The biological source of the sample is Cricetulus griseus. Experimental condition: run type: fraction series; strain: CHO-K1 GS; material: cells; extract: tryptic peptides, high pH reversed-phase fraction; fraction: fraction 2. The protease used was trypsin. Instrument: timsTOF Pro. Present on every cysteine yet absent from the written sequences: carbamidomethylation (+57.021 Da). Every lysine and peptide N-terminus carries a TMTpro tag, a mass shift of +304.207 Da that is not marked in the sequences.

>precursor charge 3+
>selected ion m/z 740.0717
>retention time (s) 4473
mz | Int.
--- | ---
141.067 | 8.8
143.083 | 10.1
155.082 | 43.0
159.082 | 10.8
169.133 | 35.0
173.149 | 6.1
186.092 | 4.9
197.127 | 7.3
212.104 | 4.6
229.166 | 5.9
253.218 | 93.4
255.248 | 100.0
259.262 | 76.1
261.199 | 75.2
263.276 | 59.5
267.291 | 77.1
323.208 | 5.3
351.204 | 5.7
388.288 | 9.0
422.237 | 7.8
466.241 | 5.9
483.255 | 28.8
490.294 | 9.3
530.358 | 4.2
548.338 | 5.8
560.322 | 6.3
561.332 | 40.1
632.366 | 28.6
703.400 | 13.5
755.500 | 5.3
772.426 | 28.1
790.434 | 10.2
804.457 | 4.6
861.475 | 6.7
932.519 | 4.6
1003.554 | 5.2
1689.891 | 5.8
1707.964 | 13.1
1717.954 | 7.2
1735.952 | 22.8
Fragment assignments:
  483.255 y5
  490.294 b2
  561.332 b3
  632.366 b4
  703.400 b5
  790.434 b6
  861.475 b7
  932.519 b8
  1003.554 b9
  1735.952 b13
  772.426 b6-H2O
  1717.954 b13-H2O
  1707.964 a13
  351.204 int PGPV
Interpretation: NAAAASAAANADKPGPVN (high)
Modified residues: only the fixed ones
Formula: C82[13C]14H158N24[15N]4O31
Explained intensity: 25%
Backbone bonds with an ion: 9 of 17
Observed mass: 2217.193 Da
Order not shown by the fragments: N1-A2, N10-K13, P14-N18